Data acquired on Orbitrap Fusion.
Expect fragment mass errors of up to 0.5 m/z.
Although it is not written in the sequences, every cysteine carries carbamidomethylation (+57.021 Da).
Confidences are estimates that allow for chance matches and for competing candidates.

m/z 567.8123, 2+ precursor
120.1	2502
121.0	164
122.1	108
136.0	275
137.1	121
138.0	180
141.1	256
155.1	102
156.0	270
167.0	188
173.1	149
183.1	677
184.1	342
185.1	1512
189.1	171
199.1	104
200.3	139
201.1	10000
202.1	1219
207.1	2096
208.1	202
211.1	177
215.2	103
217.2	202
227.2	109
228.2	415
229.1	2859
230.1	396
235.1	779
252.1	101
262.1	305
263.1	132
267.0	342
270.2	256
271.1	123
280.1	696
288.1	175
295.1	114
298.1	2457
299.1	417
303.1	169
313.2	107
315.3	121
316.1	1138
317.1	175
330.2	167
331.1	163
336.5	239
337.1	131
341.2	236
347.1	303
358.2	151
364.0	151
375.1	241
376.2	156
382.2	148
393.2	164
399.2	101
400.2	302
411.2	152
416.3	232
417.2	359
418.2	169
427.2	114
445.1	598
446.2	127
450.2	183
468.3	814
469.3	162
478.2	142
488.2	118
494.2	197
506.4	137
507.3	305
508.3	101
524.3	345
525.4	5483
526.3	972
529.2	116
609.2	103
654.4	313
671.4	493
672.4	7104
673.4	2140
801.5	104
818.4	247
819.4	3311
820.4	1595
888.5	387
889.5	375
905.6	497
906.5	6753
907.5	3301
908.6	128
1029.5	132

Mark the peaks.
120.1 is imm. F | 185.1 is y1 | 201.1 is a2 | 229.1 is b2 | 280.1 is y2-H2O | 298.1 is b3-H2O or y2 | 316.1 is b3 | 445.1 is b4-H2O | 446.2 is b4-H2O 13C | 468.3 is y4 | 469.3 is y4 13C | 507.3 is y5-H2O | 525.4 is y5 | 526.3 is y5 13C | 654.4 is y6-H2O | 672.4 is y6 | 673.4 is y6 13C | 819.4 is y7 | 820.4 is y7 13C | 888.5 is y8-H2O | 906.5 is y8 | 907.5 is y8 13C

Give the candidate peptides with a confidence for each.
DLSFFGGLLR[Label:13C(6)15N(4)] (prob. 0.99)

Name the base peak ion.
The peak at m/z 201.1 is a2: the first 2 residues (DL), charge 1+, minus CO.